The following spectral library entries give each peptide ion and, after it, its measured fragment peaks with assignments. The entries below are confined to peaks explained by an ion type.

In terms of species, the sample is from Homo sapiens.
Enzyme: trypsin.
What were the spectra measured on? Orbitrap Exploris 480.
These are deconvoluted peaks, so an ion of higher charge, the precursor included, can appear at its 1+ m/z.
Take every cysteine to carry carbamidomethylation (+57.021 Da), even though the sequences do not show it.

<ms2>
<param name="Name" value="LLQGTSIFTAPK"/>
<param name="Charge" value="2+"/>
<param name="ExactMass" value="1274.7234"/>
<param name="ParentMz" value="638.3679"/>
<productMz>120.081 129.103 130.087 147.113 199.180 227.176 244.165 563.320 763.437 864.474 921.508 1031.553 1032.534 1049.560</productMz>
<i>0.405 0.350 0.125 0.278 0.903 0.721 0.344 0.444 0.139 0.257 1.000 0.761 0.258 0.529</i>
<ion>"imm F" "y1-H2O" "y1-NH3" "y1" "a2" "b2" "y2" "y5" "y7" "y8" "y9" "y10-H2O" "y10-NH3" "y10"</ion>
</ms2>
How sure: very high